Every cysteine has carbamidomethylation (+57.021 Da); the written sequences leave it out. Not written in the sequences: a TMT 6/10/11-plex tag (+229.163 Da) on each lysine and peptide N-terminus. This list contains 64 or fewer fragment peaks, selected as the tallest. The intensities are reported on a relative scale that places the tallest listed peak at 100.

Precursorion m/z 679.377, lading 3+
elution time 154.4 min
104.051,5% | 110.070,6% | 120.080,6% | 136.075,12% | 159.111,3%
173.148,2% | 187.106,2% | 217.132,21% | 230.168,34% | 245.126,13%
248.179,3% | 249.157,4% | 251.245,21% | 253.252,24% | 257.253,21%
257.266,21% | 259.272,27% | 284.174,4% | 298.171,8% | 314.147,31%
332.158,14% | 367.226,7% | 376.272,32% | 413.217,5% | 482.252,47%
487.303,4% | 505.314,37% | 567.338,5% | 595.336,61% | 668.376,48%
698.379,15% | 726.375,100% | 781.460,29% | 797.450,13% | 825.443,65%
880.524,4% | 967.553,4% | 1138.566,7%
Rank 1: HDLMVPFSVLYEK, secure, 99%
PTMs: only the fixed ones
Elemental formula: C90[13C]8H152N18[15N]2O24S
Calculated monoisotopic mass: 2035.1218 Da
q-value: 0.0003
Taxon: Mytilus galloprovincialis
Neutral mass: 2035.109 Da
Residues the ladder does not order: P6-F7
Explained peaks:
104.051,5% [immonium M] | 110.070,6% [immonium H] | 120.080,6% [immonium F] | 136.075,12% [immonium Y] | 159.111,3% [internal SV-CO]
173.148,2% [none] | 187.106,2% [internal SV] | 217.132,21% [internal PF-CO] | 230.168,34% [intact tag] | 245.126,13% [internal PF]
248.179,3% [none] | 249.157,4% [none] | 251.245,21% [none] | 253.252,24% [none] | 257.253,21% [none]
257.266,21% [none] | 259.272,27% [none] | 284.174,4% [none] | 298.171,8% [b3^2] | 314.147,31% [internal PFS-H2O]
332.158,14% [internal PFS] | 367.226,7% [b1] | 376.272,32% [y1] | 413.217,5% [none] | 482.252,47% [b2]
487.303,4% [y2-H2O] | 505.314,37% [y2] | 567.338,5% [a3] | 595.336,61% [b3] | 668.376,48% [y3]
698.379,15% [a4] | 726.375,100% [b4] | 781.460,29% [y4] | 797.450,13% [a5] | 825.443,65% [b5]
880.524,4% [y5] | 967.553,4% [y6] | 1138.566,7% [none]

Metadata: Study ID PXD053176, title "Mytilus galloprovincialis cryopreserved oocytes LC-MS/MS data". Species: Mytilus galloprovincialis. Sample details: material: oocytes; multiplexed conditions: seawater control, DMSO 1.5 M, ethylene glycol 1.5 M, each cryoprotectant with flash freezing or monitored slow freezing; fraction: 7. Protease: trypsin. Recorded on LTQ Orbitrap Elite.